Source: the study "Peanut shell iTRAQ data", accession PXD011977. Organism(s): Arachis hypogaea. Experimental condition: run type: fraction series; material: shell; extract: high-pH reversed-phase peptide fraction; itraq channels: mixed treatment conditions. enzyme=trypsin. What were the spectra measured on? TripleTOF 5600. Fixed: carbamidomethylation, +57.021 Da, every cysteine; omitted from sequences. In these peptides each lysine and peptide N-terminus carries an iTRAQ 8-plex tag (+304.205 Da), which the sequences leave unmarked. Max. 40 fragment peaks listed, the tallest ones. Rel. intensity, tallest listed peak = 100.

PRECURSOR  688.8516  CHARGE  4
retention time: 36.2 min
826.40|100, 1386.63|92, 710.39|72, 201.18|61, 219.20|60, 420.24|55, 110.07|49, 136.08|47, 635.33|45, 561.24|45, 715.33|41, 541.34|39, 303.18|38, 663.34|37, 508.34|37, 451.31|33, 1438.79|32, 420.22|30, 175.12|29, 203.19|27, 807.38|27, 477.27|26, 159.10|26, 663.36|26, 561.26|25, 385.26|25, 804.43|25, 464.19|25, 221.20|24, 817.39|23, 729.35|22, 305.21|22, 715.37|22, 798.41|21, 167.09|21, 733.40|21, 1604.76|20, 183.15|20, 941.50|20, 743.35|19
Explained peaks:
m/z 451.31: y1 +K
m/z 508.34: y2 +G
m/z 710.39: y4 +N[Deamidated]S
m/z 420.24: b1 +D
m/z 477.27: b2 +G
m/z 663.34: b3 +W
m/z 826.40: b4 +Y
m/z 1386.63: b10
m/z 743.35: b11^2+ +V
m/z 635.33: a3
m/z 798.41: a4
m/z 464.19: internal PGHGD
m/z 561.24: internal PPGHGD
m/z 110.07: imm(H)
m/z 136.08: imm(Y)
m/z 305.21: cleaved tag
Interpretation: DGWYPPGHGDVFPSLLN[Deamidated]SGK
Confidence: 0.80
Runners-up: n/a